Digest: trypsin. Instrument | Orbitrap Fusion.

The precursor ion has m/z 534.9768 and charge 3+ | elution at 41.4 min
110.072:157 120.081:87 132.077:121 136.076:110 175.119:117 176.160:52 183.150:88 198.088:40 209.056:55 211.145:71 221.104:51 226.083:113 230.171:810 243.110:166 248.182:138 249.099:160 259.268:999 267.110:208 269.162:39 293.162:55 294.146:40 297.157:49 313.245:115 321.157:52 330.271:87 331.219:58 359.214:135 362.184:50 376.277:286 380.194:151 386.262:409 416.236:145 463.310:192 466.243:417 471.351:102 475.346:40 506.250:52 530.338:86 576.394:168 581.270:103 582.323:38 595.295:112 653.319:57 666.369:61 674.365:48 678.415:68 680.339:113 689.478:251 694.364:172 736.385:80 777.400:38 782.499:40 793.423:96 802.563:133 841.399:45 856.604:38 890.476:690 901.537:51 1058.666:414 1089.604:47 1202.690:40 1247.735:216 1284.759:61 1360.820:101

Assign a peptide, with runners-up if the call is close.
NQIK(tmt)PLVDAGYR
Confidence: 99%
Not ruled out: none

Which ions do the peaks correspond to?
  136.076 imm. Y
  175.119 y1
  226.083 b2-17
  230.171 cleaved tag
  243.110 b2
  321.157 y2-17
  466.243 y4
  581.270 y5
  680.339 y6
  793.423 y7
  890.476 y8
  1247.735 y9
  1360.820 y10

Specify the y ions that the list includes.
y1, y4, y5, y6, y7, y8, y9 and y10.